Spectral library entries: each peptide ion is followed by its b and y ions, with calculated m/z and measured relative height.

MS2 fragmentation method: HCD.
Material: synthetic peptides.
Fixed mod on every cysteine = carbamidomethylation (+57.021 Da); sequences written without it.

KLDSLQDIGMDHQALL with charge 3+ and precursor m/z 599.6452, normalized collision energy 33
132.102	100	y1
242.186	10	b2
245.186	20	y2
279.168	4	b5^2
343.198	5	b6^2
357.213	15	b3
400.711	6	b7^2
557.329	27	b5
677.327	25	b12^2
685.388	12	b6
741.356	59	b13^2
776.875	57	b14^2
800.415	65	b7
827.408	2	y7
833.417	7	b15^2
884.429	18	y8
913.499	5	b8
970.520	3	b9
1112.541	2	y10
1216.588	5	b11
1353.647	3	b12

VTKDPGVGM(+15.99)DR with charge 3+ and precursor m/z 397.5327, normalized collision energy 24
175.119	9	y1
201.123	9	b2
219.094	2	y3^2
247.605	17	y4^2
290.146	7	y2
297.139	7	y5^2
299.663	9	b6^2
329.218	1	b3
349.198	4	b7^2
374.176	19	y7^2
377.708	1	b8^2
431.690	3	y8^2
437.181	9	y3
444.245	12	b4
494.203	100	y4
495.737	31	y9^2
546.261	75	y10^2
593.271	13	y5
598.320	64	b6
650.293	7	y6
697.388	7	b7
747.345	45	y7
862.372	20	y8

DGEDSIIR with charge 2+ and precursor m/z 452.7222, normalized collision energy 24
173.056	22	b2
175.119	17	y1
288.203	26	y2
302.098	19	b3
366.698	1	y6^2
395.209	3	y7^2
401.287	16	y3
417.125	6	b4
488.319	40	y4
504.157	3	b5
603.346	100	y5
617.241	1	b6
732.389	21	y6
789.410	5	y7

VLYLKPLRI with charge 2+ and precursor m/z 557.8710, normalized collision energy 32
213.160	52	b2
288.203	2	y2
313.721	10	y5^2
370.263	5	y6^2
376.223	37	b3
401.287	1	y3
451.795	64	y7^2
489.307	3	b4
492.324	2	b8^2
498.340	100	y4
508.337	38	y8^2
626.435	68	y5
739.519	52	y6
902.582	66	y7
1015.666	5	y8